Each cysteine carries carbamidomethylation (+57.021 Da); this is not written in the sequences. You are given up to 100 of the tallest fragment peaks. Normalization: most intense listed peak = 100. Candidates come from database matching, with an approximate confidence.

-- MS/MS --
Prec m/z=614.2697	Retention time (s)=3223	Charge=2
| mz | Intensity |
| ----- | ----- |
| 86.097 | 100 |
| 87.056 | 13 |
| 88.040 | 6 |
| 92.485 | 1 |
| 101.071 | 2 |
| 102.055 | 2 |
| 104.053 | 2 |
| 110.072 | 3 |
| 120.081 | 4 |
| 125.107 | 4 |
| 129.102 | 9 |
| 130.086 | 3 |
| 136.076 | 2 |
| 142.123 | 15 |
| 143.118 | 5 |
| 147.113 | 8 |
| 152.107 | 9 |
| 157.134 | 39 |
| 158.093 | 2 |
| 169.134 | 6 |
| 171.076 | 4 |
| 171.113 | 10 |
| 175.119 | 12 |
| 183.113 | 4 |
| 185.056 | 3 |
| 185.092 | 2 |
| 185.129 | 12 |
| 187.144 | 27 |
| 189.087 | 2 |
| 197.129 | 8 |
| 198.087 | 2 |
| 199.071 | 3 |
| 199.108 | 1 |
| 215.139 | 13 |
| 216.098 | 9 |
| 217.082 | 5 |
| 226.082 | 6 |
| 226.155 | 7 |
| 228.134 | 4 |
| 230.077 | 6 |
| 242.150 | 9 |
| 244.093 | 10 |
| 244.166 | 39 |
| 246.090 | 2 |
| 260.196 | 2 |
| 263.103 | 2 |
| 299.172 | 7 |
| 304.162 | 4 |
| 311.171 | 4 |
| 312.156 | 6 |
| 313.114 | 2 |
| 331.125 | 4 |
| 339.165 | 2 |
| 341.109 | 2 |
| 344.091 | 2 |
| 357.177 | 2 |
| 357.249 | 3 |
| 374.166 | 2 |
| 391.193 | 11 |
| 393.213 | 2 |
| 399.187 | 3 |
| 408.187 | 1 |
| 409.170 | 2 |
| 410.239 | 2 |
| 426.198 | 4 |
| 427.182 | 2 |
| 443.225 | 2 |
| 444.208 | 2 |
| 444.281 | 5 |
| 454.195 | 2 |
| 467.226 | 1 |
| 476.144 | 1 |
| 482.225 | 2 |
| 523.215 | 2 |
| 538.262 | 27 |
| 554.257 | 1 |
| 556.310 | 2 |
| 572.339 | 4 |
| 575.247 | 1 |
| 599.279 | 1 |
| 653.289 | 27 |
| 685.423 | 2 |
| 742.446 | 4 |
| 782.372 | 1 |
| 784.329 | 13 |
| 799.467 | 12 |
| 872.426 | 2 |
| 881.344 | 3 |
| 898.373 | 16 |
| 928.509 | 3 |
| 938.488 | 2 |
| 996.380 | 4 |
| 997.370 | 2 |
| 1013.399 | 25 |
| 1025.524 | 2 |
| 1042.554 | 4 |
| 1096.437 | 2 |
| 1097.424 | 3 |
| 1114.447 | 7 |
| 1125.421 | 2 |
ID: LTDNMDFSER, very high, 99%
Monoisotopic mass: 1226.5238 Da
Matched intensity: 54%
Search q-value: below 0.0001
Observed mass: 1226.525 Da
Residues whose order the peaks leave open: none
Marked peaks: 175.119 is y1 +R; 304.162 is y2 +E; 391.193 is y3 +S; 538.262 is y4 +F; 653.289 is y5 +D; 784.329 is y6 +M; 898.373 is y7 +N; 1013.399 is y8 +D; 1114.447 is y9 +T; 215.139 is b2 +LT; 444.208 is b4 +DN; 575.247 is b5 +M; 158.093 is y1-NH3; 374.166 is y3-NH3; 881.344 is y7-NH3; 996.380 is y8-NH3; 1096.437 is y9-H2O; 1097.424 is y9-NH3; 197.129 is b2-H2O; 312.156 is b3-H2O; 426.198 is b4-H2O; 427.182 is b4-NH3; 187.144 is a2; 189.087 is int(TD-CO); 199.071 is int(TD-H2O); 217.082 is int(TD); 230.077 is int(DN); 246.090 is int(NM); 263.103 is int(DF); 313.114 is int(TDN-H2O); 331.125 is int(TDN); 476.144 is int(DNMD); 86.097 is Imm-L/I; 87.056 is Imm-N; 88.040 is Imm-D; 102.055 is Imm-E; 104.053 is Imm-M; 120.081 is Imm-F
Likely also present: ALNEGGLQSIPK/2 at m/z 613.84, with 147.113 is y1; 185.129 is b2; 244.166 is y2; 299.172 is b3; 357.249 is y3; 444.281 is y4; 572.339 is y5; 685.423 is y6; 742.446 is y7; 799.467 is y8; 928.509 is y9; 1042.554 is y10

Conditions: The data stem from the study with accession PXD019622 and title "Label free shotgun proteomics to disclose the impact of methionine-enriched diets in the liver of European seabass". The biological material was derived from Dicentrarchus labrax. Recorded for this sample: material: liver; time: 85 days of feeding. Enzyme used for proteolysis: trypsin. MS/MS acquired on Q Exactive.